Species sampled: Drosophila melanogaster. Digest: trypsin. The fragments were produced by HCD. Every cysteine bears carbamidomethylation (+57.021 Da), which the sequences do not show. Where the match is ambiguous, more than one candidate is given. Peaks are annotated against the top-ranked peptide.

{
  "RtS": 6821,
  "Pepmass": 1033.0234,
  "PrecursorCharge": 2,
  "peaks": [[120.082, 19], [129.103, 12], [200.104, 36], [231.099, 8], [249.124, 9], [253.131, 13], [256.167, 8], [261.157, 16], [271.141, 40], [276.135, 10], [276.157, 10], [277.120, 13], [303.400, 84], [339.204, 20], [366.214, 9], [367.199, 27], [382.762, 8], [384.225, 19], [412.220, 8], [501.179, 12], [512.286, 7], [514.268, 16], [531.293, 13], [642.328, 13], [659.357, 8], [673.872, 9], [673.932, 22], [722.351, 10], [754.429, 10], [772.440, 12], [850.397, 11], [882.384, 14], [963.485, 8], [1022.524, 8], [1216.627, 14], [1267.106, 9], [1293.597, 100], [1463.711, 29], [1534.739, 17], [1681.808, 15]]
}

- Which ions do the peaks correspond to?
  120.082: immonium F
129.103: y1-H2O
200.104: b2
253.131: b3-H2O
256.167: int. AAI
261.157: y2
271.141: b3
276.135: int. FAG
339.204: int. AGLP
366.214: b4-H2O
367.199: b4-NH3
384.225: b4
412.220: int. PTNV
514.268: b5-NH3
531.293: b5
642.328: b7-NH3
659.357: b7
722.351: y6
754.429: b8-H2O
772.440: b8
882.384: y7
1293.597: y11
1463.711: y13
1534.739: y14
1681.808: y15

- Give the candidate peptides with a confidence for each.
  QAAIFAGLPTNVCCTTVNK, 99%

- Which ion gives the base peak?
  Ion: y11. m/z: 1293.597. Corresponds to the last 11 residues (PTNVCCTTVNK), charge 1+.

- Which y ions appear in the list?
  y2, y6, y7, y11, y13, y14 and y15.

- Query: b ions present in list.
  b2, b3, b4, b5, b7 and b8.

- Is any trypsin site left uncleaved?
  No.